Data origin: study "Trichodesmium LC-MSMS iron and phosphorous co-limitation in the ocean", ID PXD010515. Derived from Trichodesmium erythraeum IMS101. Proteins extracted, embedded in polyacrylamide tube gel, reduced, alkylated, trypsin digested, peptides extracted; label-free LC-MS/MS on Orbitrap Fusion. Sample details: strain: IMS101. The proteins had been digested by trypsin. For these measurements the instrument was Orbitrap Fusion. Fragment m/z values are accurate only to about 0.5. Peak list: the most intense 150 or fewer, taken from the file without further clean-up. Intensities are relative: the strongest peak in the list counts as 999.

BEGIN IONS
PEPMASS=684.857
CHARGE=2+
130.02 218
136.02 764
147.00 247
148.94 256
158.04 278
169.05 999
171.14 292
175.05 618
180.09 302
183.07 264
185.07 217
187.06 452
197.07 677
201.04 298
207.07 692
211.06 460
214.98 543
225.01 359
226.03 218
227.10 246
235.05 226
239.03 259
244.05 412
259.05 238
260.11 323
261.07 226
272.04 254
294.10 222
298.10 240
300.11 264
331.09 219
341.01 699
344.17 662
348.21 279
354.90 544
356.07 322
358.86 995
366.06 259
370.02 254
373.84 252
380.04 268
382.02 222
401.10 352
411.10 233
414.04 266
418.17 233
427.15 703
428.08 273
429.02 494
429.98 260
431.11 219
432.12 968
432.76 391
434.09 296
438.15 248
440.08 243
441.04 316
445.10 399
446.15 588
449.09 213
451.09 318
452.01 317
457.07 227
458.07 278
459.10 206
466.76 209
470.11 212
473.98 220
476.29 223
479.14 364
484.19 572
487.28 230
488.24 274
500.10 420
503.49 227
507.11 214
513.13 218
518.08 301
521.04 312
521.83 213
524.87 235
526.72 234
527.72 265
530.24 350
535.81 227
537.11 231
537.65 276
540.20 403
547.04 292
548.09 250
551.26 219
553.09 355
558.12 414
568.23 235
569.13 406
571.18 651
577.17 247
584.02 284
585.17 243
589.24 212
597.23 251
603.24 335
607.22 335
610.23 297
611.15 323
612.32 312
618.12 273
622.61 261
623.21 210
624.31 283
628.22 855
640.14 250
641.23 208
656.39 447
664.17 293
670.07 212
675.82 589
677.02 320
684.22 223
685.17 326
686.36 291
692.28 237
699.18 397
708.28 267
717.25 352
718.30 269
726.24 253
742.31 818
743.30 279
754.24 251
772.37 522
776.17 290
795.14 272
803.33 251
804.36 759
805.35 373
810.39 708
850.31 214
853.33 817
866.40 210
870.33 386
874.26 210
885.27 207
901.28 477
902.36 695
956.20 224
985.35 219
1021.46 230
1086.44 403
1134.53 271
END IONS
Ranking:
* SFLM(ox)AM(ox)PIWLK (0.90)
Formula: C65H101N13O15S2 | Protein match: Carbamoyltransferase (Tery_1703, Q114V6) | Residues the ladder does not order: S1-F2, M4-A5
Peak labels:
147.00	y1
207.07	a2
235.05	b2
260.11	y2
348.21	b3
446.15	y3
656.39	y5
675.82	p-H2O^2+
803.33	y6
810.39	b7
1021.46	y8
1134.53	y9